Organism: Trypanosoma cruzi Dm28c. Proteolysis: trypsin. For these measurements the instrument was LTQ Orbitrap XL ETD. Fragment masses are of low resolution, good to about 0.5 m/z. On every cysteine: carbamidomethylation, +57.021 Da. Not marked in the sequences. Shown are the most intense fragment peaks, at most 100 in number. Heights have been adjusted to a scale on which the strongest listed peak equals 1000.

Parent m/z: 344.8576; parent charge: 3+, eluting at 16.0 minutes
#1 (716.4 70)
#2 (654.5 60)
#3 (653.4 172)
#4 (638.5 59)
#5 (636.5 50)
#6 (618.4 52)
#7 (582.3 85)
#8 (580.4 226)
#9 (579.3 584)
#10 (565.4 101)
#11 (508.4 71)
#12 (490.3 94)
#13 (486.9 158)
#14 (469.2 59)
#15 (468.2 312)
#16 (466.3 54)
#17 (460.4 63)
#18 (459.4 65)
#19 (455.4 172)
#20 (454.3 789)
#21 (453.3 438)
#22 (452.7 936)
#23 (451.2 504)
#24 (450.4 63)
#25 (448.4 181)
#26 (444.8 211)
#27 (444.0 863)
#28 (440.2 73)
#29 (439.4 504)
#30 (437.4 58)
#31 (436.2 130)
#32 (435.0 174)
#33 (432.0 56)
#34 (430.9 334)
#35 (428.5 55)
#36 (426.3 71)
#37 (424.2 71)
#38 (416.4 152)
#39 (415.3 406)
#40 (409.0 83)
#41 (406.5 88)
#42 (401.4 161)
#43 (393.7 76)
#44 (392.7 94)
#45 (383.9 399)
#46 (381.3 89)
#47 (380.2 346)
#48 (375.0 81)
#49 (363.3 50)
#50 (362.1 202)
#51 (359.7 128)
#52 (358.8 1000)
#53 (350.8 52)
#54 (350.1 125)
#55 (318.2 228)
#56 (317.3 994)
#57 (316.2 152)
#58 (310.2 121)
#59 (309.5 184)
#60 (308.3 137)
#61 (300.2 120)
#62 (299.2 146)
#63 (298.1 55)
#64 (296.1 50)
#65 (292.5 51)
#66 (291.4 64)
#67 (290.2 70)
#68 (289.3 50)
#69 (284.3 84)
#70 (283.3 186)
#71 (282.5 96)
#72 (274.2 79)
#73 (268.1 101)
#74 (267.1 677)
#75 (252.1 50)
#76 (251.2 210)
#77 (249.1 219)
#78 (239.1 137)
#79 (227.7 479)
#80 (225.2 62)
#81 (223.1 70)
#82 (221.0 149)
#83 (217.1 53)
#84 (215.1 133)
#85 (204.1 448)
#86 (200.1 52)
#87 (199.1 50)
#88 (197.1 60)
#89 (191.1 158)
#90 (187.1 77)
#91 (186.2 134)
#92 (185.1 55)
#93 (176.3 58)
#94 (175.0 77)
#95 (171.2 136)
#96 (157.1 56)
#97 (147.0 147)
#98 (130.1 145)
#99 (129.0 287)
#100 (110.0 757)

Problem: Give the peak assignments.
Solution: y1 147.0 | y2 204.1 | y3 317.3 | y4 454.3 | y4(2+) 227.7 | y5 582.3 | y6 653.4 | y7(2+) 383.9 | y8(2+) 448.4 | b2 267.1 | b3 380.2 | b4 451.2 | b5 579.3 | b6 716.4 | b6(2+) 358.8 | b7(2+) 415.3 | b8(2+) 444.0 | y2-H2O 186.2 | b2-H2O 249.1 | a2 239.1 | y3-H2O or y8(3+) 299.2 | Imm-H 110.0 | b3 isotope 381.3 | y4 isotope 455.4 | b5 isotope 580.4 | y6 isotope 654.5

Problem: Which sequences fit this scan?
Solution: HEIAQHLGK
Conf.: 99%

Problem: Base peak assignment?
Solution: The peak at m/z 358.8 is b6(2+): the first 6 residues (HEIAQH), charge 2+.

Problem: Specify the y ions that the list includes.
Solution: y1, y2, y3, y4, y5, y6, y7 and y8.